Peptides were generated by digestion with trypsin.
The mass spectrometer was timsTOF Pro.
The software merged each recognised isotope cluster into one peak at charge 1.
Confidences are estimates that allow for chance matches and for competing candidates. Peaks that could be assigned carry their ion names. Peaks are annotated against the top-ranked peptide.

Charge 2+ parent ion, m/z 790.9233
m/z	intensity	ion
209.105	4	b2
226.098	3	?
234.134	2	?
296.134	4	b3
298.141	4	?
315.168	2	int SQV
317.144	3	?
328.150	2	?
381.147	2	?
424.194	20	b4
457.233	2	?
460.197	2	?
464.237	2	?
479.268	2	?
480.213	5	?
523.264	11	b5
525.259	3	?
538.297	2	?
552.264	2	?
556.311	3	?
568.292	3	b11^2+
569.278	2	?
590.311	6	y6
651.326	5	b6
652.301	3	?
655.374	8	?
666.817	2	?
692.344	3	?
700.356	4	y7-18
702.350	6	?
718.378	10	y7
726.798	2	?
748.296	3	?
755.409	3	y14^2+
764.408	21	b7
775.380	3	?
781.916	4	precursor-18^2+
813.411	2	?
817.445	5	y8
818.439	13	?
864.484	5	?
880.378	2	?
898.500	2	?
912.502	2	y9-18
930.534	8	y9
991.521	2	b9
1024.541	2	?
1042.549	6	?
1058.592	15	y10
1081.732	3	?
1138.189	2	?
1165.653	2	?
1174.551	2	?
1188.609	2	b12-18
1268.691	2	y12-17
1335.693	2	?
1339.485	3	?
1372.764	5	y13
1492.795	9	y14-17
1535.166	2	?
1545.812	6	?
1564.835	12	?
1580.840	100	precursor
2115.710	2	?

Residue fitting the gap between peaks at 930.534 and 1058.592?
The separation is 128.058, consistent with glutamine (Q) at residue mass 128.059.

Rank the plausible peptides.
{"AHSQVQLVQSGAEVK": "99%"}

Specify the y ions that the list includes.
y6, y7, y8, y9, y10, y13 and y14.

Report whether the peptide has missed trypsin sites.
It has none.

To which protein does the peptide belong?
Immunoglobulin heavy variable 1-2 (IGHV1-2, P23083), residues 17 to 31; it is shared, with other genes numbering 4.

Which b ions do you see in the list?
b2, b3, b4, b5, b6, b7, b9 and b11.